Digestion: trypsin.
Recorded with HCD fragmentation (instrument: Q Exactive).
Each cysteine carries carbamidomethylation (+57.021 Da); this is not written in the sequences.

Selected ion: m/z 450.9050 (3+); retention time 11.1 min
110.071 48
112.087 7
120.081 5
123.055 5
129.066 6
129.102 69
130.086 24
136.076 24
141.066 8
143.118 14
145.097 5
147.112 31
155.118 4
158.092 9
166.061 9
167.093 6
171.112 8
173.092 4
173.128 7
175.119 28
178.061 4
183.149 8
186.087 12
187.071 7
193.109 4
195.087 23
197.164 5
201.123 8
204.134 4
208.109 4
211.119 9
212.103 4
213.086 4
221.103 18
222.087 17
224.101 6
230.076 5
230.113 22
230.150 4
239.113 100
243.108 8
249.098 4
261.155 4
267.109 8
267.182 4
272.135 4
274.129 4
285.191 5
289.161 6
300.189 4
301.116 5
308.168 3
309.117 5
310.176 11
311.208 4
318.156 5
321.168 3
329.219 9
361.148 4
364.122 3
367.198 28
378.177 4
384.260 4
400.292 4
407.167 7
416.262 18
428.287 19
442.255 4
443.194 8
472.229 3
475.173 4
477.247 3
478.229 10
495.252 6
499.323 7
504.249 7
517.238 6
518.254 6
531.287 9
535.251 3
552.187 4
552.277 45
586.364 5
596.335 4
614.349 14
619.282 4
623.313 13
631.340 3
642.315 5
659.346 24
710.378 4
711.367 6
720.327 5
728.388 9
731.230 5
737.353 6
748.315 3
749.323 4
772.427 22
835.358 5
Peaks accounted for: y1 +K 147.112, y2 +Y 310.176, y3 +G 367.198, y4 +Q 495.252, y5 +G 552.277, y6 +A 623.313, y7 +N 737.353, b2 +KT 230.150, b3 +V 329.219, b4 +V 428.287, b5 +A 499.323, b6 +D 614.349, b7 +N 728.388, y1-18 129.102, y1-17 130.086, y4-18 477.247, y4-17 478.229, y5-17 535.251, y7-17 720.327, y8-17 835.358, b3-18 311.208, b6-18 596.335, b7-18 710.378, b7-17 711.367, a4 400.292, int. NAG 243.108, int. TVV 300.189, int. ADN 301.116, Y immonium 136.076
Sequence: KTVVADNAGQGYK (confidence 99%)
Theoretical neutral mass: 1349.6939 Da
Mass error: -0.6 ppm
Matched intensity: 37%
Cleavages seen: 11 of 12
Neutral mass: 1349.693 Da